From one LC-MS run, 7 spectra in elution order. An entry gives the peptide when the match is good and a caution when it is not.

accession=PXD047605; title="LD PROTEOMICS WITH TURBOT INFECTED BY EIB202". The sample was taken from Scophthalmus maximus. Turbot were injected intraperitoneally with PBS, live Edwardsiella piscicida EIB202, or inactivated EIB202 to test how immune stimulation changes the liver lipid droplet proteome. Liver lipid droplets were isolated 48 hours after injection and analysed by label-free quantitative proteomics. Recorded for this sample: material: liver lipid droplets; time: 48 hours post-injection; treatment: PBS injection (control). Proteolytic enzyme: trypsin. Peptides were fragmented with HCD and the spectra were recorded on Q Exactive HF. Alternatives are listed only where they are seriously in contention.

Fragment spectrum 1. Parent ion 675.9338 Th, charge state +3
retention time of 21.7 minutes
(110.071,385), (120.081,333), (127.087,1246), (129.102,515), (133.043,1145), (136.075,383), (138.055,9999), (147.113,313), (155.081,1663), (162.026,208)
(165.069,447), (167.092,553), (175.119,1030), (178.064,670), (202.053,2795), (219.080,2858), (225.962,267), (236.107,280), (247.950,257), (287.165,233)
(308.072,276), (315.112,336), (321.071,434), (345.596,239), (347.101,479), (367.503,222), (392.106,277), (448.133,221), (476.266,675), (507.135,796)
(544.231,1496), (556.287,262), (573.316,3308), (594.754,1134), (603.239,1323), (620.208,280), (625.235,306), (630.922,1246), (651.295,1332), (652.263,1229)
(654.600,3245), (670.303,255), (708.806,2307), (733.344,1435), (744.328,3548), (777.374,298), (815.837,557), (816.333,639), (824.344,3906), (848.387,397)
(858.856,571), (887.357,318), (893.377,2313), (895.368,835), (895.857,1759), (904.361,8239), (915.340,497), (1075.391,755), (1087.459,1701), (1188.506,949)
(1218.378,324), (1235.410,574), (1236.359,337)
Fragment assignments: y1 = 175.119; y4 = 476.266; y5 = 573.316; y5++ = 287.165; y6 = 733.344; y7 = 893.377; y8 = 1087.459; y8++ = 544.231; y9 = 1188.506; y9++ = 594.754; y10++ = 651.295; y11++ = 708.806; y12++ = 744.328; y13++ = 824.344; y14++ = 904.361; y14+++ = 603.239; b2 = 219.080; y5-NH3 = 556.287; y13-NH3++ = 815.837; y14-H2O++ = 895.368; y14-NH3++ = 895.857; b2-CH4SO = 155.081; b3-CH4SO = 315.112; parent-CH4SO+++ = 654.600; internal-M[Oxidation]C[Carbamidomethyl] = 308.072; internal-C[Carbamidomethyl]C[Carbamidomethyl] = 321.071; internal-C[Carbamidomethyl]AD = 347.101; internal-C[Carbamidomethyl]C[Carbamidomethyl]A = 392.106; internal-C[Carbamidomethyl]C[Carbamidomethyl]AD = 507.135; immonium H = 110.071; immonium F = 120.081; immonium C(cam) = 133.043; y13-NH3++ isotope = 816.333
Peptide: AM[Oxidation]C[Carbamidomethyl]C[Carbamidomethyl]ADLTH[Carbamidomethyl]C[Carbamidomethyl]C[Carbamidomethyl]PPGFR (probable)
Mods: oxidation on M2, carbamidomethylation on C3, carbamidomethylation on C4, carbamidomethylation on H9, carbamidomethylation on C10 and carbamidomethylation on C11 | Molecular formula: C80H124N26O26S5 | Explained intensity: 66% | Bond coverage: 12 of 15 | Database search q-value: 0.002

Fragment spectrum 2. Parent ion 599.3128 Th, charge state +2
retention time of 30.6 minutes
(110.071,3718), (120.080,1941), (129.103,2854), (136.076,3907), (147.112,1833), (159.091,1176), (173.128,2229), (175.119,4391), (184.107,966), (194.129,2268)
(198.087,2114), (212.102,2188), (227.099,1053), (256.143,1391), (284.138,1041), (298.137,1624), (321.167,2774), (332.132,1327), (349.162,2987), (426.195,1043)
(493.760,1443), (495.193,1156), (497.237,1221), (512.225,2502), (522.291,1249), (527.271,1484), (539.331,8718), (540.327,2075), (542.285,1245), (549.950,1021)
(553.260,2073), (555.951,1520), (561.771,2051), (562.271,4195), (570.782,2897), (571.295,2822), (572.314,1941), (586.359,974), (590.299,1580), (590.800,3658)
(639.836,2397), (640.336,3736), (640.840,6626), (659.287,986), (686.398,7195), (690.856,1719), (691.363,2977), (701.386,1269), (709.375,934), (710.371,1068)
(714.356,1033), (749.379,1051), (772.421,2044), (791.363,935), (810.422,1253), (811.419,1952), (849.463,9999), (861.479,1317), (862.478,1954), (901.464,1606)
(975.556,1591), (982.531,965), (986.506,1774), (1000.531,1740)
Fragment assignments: y1 = 175.119; y5 = 586.359; y6 = 701.386; y7 = 772.421; y8 = 901.464; y9 = 1000.531; b2 = 198.087; b4 = 426.195; b5 = 497.237; y9-H2O = 982.531; parent-H2O++ = 590.299; parent-NH3++ = 590.800
Peptide: QS[Dehydrated]VEADIANLR (likely)

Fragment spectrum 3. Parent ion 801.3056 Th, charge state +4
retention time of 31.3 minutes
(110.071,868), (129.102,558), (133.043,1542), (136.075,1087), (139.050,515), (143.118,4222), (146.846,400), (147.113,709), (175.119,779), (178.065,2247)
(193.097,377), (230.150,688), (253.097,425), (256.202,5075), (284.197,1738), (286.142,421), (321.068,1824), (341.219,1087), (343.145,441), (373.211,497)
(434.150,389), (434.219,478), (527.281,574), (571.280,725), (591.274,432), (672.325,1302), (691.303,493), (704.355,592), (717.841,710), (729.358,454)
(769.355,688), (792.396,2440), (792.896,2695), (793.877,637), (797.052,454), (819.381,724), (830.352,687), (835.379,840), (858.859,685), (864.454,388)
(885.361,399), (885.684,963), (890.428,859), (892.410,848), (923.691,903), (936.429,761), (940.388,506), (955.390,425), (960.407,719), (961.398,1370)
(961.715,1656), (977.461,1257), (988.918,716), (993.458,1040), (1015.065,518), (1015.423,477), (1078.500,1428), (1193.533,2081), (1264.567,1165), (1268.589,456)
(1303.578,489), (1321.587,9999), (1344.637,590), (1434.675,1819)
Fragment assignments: y1 = 175.119; y3 = 434.219; y4 = 571.280; y4++ = 286.142; y5 = 672.325; y6 = 835.379; y7 = 936.429; y10++ = 691.303; y12++ = 830.352; y13++ = 858.859; y14++ = 940.388; y15++ = 988.918; y20+++ = 885.361; y21+++ = 923.691; y22+++ = 961.398; b2 = 321.068; b3 = 434.150; a1 = 133.043; parent-NH3++++ = 797.052; immonium H = 110.071; immonium Y = 136.075
Peptide: C[Carbamidomethyl]C[Carbamidomethyl]LDGYHC[Carbamidomethyl]C[Carbamidomethyl]PYGYDC[Carbamidomethyl]D[Carbamidomethyl]LTYTHC[Carbamidomethyl]VR (possible)

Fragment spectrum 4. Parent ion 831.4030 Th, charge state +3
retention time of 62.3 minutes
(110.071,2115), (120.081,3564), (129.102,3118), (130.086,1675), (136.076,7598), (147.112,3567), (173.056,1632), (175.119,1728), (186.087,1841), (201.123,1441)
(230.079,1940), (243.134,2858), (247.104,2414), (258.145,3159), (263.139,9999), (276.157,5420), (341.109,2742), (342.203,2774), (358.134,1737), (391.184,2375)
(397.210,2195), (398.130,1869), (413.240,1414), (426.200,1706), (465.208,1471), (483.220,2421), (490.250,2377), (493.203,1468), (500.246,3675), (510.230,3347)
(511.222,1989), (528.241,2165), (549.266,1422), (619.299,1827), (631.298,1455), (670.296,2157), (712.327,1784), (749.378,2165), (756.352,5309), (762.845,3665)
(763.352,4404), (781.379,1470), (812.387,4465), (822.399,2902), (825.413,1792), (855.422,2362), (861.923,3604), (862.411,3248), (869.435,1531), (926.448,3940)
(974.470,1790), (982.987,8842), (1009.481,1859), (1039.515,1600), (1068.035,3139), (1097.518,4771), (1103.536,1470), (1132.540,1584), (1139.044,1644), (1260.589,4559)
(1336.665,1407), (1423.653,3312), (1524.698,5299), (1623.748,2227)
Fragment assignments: y1 = 147.112; y2 = 276.157; y3 = 391.184; y4 = 490.250; y5 = 619.299; y6 = 756.352; y7 = 855.422; y9 = 1097.518; y9++ = 549.266; y10 = 1260.589; y11 = 1423.653; y11++ = 712.327; y12 = 1524.698; y12++ = 762.845; y13 = 1623.748; y13++ = 812.387; y14++ = 861.923; y15++ = 926.448; y16++ = 982.987; y17++ = 1039.515; y18++ = 1068.035; b2 = 173.056; b3 = 230.079; b4 = 358.134; b6 = 528.241; b9 = 869.435; y1-H2O = 129.102; y1-NH3 = 130.086; y2-H2O = 258.145; y16-NH3++ = 974.470; b4-NH3 = 341.109; b5-NH3 = 398.130; b6-H2O = 510.230; b6-NH3 = 511.222; a6 = 500.246; parent-H2O+++ = 825.413; internal-GQ = 186.087; internal-VT = 201.123; internal-LE = 243.134; internal-LEV = 342.203; internal-GILE = 413.240; immonium H = 110.071; immonium Y = 136.076; y12++ isotope = 763.352
Peptide: GN[Deamidated]GQGILEVVTYYNQVHEVDEK (confident)
Mods: deamidation on N2 | Molecular formula: C109H166N28O39 | Explained intensity: 74% | Bond coverage: 19 of 21

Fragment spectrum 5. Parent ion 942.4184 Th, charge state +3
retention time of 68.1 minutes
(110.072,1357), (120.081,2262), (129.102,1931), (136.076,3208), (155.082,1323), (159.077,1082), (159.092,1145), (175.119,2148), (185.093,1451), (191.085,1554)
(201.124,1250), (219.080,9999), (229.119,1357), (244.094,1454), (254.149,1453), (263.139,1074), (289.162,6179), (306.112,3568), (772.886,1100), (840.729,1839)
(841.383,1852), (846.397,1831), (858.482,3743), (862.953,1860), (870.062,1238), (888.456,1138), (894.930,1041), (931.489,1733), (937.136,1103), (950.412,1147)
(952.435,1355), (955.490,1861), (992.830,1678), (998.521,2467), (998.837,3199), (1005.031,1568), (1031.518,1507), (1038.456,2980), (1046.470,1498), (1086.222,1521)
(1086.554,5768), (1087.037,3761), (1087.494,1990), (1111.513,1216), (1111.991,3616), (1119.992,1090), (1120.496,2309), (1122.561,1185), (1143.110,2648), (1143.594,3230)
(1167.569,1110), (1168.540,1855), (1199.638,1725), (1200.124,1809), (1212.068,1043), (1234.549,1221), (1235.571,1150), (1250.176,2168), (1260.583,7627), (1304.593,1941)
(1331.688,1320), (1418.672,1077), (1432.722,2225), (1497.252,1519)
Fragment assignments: y1 = 175.119; y2 = 289.162; y8 = 950.412; y10 = 1234.549; y12 = 1418.672; y15++ = 894.930; y16++ = 952.435; y19++ = 1111.991; y20++ = 1168.540; y21++ = 1212.068; y22++ = 1260.583; y22+++ = 840.729; b2 = 219.080; b3 = 306.112; b19++ = 1038.456; b2-CH4SO = 155.082; a2 = 191.085; immonium H = 110.072; immonium F = 120.081
Peptide: M[Oxidation]ASPSLFGDDIQELAFHAEMQSN[Deamidated]NR (probable)
Mods: oxidation on M1 and deamidation on N23 | Molecular formula: C119H181N33O43S2 | Explained intensity: 39% | Bond coverage: 13 of 24

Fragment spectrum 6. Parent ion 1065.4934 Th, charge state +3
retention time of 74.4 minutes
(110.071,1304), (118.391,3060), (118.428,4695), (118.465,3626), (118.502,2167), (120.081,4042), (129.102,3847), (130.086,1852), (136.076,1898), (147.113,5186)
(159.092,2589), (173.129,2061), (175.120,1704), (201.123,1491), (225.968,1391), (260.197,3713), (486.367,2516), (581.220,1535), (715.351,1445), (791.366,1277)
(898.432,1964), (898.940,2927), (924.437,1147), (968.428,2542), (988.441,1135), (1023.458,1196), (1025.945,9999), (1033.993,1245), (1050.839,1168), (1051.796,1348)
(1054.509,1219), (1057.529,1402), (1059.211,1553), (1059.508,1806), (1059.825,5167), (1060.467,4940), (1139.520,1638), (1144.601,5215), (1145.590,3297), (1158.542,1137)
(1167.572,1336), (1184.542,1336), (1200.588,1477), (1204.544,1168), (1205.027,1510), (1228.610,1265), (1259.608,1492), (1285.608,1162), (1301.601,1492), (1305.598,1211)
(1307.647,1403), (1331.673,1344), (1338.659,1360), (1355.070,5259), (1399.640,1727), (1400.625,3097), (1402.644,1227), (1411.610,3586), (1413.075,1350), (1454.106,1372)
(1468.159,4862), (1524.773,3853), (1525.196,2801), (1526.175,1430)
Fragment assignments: y1 = 147.113; y2 = 260.197; y4 = 486.367; y9 = 1144.601; y15++ = 898.432; b2 = 201.123; b6 = 715.351; b12 = 1399.640; b17++ = 968.428; b18++ = 1025.945; b23++ = 1355.070; b24++ = 1411.610; b25++ = 1468.159; y1-H2O = 129.102; y1-NH3 = 130.086; b10-NH3 = 1139.520; b14-H2O++ = 791.366; a2 = 173.129; parent-H2O+++ = 1059.508; parent-NH3+++ = 1059.825; immonium W = 159.092; y15++ isotope = 898.940
Peptide: TVNEDRPWTGQDSLAQDDPEMWDLLLK + a sodium ion in place of a proton (+21.982 Da) (site open) (possible)

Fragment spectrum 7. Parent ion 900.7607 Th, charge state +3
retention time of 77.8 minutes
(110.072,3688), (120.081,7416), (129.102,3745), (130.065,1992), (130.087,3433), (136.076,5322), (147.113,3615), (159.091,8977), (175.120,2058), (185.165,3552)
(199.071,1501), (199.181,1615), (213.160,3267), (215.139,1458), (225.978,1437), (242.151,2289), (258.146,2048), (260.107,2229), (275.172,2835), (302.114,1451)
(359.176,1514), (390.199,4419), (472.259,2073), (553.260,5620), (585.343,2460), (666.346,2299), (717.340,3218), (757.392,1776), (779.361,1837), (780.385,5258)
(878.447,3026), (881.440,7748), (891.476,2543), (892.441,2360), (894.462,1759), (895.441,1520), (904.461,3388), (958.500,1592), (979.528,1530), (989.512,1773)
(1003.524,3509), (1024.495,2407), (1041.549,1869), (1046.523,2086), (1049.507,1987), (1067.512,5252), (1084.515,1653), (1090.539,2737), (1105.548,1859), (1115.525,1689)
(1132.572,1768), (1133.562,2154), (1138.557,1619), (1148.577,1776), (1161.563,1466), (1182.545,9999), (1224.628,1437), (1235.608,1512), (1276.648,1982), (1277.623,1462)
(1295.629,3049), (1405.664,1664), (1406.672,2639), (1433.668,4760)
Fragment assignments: y1 = 147.113; y2 = 275.172; y3 = 390.199; y4 = 553.260; y5 = 666.346; y6 = 780.385; y7 = 881.440; y8 = 1067.512; y9 = 1182.545; y10 = 1295.629; b2 = 213.160; b4 = 472.259; b5 = 585.343; b7 = 757.392; b8 = 904.461; b9 = 1003.524; b10 = 1132.572; b13 = 1405.664; y1-H2O = 129.102; y1-NH3 = 130.087; y2-NH3 = 258.146; y8-H2O = 1049.507; y10-H2O = 1277.623; y11-H2O = 1406.672; a2 = 185.165; internal-QL = 242.151; internal-MQ = 260.107; internal-DW = 302.114; internal-VMQ = 359.176; immonium F = 120.081; immonium Y = 136.076; immonium W = 159.091
Peptide: LVMQLN[Deamidated]GFVEGSEIDWTNLYDQK (probable)
Mods: deamidation on N6 | Molecular formula: C121H182N28O40S | Explained intensity: 64% | Bond coverage: 17 of 22 | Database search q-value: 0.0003